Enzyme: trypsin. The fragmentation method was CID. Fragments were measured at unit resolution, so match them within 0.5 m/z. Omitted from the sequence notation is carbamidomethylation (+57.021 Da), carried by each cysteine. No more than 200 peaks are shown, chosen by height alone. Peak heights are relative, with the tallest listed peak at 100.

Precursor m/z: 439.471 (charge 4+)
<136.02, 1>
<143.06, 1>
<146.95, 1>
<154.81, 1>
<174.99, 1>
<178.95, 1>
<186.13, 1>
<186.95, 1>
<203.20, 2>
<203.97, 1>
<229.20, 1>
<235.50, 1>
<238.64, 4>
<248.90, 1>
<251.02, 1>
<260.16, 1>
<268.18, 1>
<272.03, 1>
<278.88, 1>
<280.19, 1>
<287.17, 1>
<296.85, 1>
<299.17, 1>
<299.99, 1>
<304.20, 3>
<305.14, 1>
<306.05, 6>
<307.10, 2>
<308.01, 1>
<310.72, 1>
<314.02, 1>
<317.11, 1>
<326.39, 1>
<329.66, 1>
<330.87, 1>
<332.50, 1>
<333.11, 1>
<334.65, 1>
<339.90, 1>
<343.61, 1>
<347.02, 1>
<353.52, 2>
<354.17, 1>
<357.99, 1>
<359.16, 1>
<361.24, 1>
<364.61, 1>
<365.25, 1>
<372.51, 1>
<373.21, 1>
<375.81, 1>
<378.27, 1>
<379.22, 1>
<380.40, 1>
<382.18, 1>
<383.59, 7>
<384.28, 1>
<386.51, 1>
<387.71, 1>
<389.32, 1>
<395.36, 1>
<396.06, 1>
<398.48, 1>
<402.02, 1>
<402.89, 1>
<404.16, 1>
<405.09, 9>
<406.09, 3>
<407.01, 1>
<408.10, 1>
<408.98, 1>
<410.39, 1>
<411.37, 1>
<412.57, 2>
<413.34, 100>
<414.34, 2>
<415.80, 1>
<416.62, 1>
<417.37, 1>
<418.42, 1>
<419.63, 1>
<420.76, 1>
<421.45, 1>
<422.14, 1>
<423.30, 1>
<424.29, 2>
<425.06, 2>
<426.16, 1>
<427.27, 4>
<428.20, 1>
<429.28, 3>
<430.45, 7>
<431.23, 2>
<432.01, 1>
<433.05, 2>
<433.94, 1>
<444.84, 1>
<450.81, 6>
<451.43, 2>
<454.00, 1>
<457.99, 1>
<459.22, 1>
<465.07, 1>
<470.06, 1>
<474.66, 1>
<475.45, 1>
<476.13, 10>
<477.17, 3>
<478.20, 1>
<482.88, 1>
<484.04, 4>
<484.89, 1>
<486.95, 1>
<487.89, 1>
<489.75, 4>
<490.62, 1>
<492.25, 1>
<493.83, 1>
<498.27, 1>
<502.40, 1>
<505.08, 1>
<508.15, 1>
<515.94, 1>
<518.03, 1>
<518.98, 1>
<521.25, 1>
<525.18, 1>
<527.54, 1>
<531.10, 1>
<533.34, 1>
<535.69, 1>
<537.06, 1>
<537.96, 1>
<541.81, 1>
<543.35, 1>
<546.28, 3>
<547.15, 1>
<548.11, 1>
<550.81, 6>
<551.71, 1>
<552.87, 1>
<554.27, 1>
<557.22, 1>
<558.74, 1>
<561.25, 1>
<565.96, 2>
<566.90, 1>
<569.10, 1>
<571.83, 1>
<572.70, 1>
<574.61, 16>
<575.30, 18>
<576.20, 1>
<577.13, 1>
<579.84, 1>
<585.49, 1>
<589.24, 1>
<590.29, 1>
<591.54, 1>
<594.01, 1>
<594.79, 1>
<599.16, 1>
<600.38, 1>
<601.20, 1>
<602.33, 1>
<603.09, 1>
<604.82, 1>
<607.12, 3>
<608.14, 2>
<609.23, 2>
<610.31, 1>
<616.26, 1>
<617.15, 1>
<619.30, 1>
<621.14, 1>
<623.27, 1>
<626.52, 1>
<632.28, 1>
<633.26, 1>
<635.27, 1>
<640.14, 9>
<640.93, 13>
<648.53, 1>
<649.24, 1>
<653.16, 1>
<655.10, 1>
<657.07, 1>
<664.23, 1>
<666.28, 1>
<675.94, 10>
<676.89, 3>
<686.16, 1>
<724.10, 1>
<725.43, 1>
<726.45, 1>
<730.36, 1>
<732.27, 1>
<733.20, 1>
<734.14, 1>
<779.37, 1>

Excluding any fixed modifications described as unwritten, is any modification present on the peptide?
No, there is none to report.

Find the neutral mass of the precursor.
Multiplying (m/z − 1.00728) by 4 gives a neutral mass of 1753.855 Da.

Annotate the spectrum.
574.61 b(10) 2+, 476.13 y(4), 675.94 b(12) 2+, 640.14 b(11) 2+, 405.09 y(3), 306.05 y(2), 489.75 b(8) 2+, 238.64 y(4) 2+, 304.20 y(5) 2+, 607.12 y(5), 406.09 y(3) M+1, 477.17 y(4) M+1

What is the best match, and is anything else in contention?
LYHHNNAQLGMAVMR, confident, 99%